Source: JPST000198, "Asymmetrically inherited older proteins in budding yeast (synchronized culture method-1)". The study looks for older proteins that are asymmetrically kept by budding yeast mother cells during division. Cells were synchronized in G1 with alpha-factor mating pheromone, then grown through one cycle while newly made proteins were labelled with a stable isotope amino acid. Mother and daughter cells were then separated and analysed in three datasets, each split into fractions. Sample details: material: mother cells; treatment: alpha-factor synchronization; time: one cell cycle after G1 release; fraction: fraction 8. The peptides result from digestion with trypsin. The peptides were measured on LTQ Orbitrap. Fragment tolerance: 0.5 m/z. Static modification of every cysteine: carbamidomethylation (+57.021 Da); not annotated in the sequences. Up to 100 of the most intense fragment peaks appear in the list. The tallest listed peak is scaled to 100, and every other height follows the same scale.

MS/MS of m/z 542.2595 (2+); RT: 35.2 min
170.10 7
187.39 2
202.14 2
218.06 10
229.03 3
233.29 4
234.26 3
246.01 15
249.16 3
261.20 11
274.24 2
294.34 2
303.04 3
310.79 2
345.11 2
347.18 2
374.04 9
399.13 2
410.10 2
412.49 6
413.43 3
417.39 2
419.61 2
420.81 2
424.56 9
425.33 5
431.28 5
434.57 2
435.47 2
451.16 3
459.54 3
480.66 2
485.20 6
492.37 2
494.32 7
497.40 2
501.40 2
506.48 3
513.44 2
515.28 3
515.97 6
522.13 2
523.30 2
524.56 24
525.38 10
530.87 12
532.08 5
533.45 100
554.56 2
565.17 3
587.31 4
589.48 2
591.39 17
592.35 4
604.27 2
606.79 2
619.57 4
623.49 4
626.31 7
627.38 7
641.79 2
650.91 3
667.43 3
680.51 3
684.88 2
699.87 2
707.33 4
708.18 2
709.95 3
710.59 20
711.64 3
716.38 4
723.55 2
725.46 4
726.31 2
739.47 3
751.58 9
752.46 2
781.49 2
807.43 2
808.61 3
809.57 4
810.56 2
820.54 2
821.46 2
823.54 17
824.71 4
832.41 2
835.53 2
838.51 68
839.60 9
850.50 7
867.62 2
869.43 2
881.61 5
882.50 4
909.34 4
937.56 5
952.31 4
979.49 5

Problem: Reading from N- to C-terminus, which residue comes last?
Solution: Lysine, symbol K.

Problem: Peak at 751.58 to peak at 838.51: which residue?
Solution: That is a gap of 86.93, so it matches serine (S) (residue mass 87.03).

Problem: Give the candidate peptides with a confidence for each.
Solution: NMSQEFISK (firm)

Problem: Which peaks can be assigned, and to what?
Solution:
a(2)	218.06
b(2)	246.01
y(4)	494.32
p-H2O^2	533.45
y(5)	623.49
y(6)	751.58
y(6) 13C	752.46
b(7)-H2O	832.41
y(7)	838.51
y(7) 13C	839.60
b(7)	850.50
b(8)	937.56

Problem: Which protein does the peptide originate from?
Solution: Serine/threonine-protein phosphatase T (PPT1, P53043), residues 189 to 197.

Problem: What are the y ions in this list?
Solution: y4, y5, y6 and y7.

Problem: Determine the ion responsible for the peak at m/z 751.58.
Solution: m/z 751.58 is due to y(6), that is, the last 6 residues (QEFISK), charge 1+.

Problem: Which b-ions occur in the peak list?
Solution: b2, b7 and b8.